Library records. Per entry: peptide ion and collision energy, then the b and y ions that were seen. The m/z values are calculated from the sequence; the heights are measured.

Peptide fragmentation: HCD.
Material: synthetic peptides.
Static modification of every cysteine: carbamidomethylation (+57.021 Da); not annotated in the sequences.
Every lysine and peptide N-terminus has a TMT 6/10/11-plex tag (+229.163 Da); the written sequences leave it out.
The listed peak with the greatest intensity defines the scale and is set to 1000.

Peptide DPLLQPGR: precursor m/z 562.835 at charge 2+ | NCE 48
175.119,410[y1+]  232.140,20[y2+]  329.193,460[y3+]  345.197,1000[b1+]  442.250,330[b2+]
457.252,60[y4+]  555.334,680[b3+]  570.336,100[y5+]  668.418,230[b4+]  683.420,40[y6+]
780.473,860[y7+]  796.477,50[b5+]

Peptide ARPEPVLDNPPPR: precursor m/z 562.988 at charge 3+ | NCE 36
175.119,120[y1+]  229.158,80[b2++]  233.642,90[y4++]  272.172,50[y2+]  277.684,30[b3++]
301.207,10[b1+]  342.206,570[b4++]  369.224,130[y3+]  390.732,80[b5++]  440.266,220[b6++]
457.308,30[b2+]  466.277,520[y4+]  496.808,130[b7++]  502.780,20[y9++]  554.322,1000[b8++]
580.320,530[y5+]  611.343,740[b9++]  659.869,60[b10++]  683.404,30[b4+]  695.347,140[y6+]
708.396,20[b11++]  756.922,20[b12++]  808.431,130[y7+]  879.525,50[b6+]  907.500,30[y8+]
992.609,10[b7+]  1004.552,240[y9+]  1107.636,50[b8+]  1221.679,50[b9+]  1230.648,40[y11+]

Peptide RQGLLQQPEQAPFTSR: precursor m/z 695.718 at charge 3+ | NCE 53
175.119,1000[y1+]  193.639,172[b1++]  257.669,172[b2++]  262.151,310[y2+]  286.179,793[b3++]
304.164,34[y5++]  342.721,448[b4++]  363.199,241[y3+]  386.271,672[b1+]  399.263,293[b5++]
463.293,396[b6++]  468.233,17[y8++]  510.267,172[y4+]  514.330,121[b2+]  527.322,207[b7++]
571.351,310[b3+]  607.320,448[y5+]  678.357,138[y6+]  684.435,328[b4+]  797.519,224[b5+]
806.416,103[y7+]  925.578,155[b6+]  935.458,52[y8+]  1032.511,69[y9+]  1053.637,34[b7+]

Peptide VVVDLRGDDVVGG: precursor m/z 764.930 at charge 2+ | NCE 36
133.061,30[y2+]  232.129,50[y3+]  329.239,490[b1+]  428.307,260[b2+]  456.297,70[b6++]
484.808,10[b7++]  527.375,150[b3+]  542.322,200[b8++]  599.835,850[b9++]  642.402,1000[b4+]
649.369,170[b10++]  698.904,130[b11++]  727.414,70[b12++]  755.486,110[b5+]  774.374,20[y8+]
887.458,810[y9+]  1002.485,50[y10+]  1101.553,80[y11+]  1198.663,40[b9+]  1200.622,190[y12+]

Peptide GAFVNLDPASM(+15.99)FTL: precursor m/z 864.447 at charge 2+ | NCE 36
233.150,70[y2+]  287.192,40[b1+]  358.229,120[b2+]  380.218,20[y3+]  505.297,260[b3+]
604.366,250[b4+]  718.409,340[b5+]  782.375,20[y7+]  831.493,170[b6+]  946.520,1000[b7+]
1043.572,20[b8+]  1114.609,70[b9+]  1201.641,20[b10+]

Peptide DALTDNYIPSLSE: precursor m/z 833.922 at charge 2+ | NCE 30
148.060,20[y1+]  235.092,100[y2+]  345.197,70[b1+]  348.177,70[y3+]  416.234,20[b2+]
435.209,20[y4+]  529.318,60[b3+]  532.261,1000[y5+]  630.366,30[b4+]  645.345,40[y6+]
745.393,130[b5+]  859.436,240[b6+]  1022.499,620[b7+]  1135.583,1000[b8+]  1319.668,20[b10+]

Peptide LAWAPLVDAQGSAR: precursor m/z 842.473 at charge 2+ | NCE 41
175.119,330[y1+]  246.156,60[y2+]  333.188,40[y3+]  343.254,830[b1+]  390.210,90[y4+]
414.291,1000[b2+]  518.268,50[y5+]  589.305,960[y6+]  600.371,420[b3+]  671.408,390[b4+]
704.332,70[y7+]  803.401,40[y8+]  881.545,60[b6+]  916.485,20[y9+]  1013.537,200[y10+]
1084.575,100[y11+]  1095.640,30[b8+]  1270.654,60[y12+]  1341.691,80[y13+]  1509.826,10[b13+]

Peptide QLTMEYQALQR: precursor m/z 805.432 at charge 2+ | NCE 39
175.119,660[y1+]  303.178,110[y2+]  358.229,1000[b1+]  416.262,80[y3+]  471.313,360[b2+]
487.299,120[y4+]  572.361,380[b3+]  615.357,90[y5+]  703.401,280[b4+]  778.421,350[y6+]
832.444,780[b5+]  907.463,100[y7+]  995.507,250[b6+]  1038.504,170[y8+]  1123.566,160[b7+]
1139.551,220[y9+]  1194.603,110[b8+]  1252.635,240[y10+]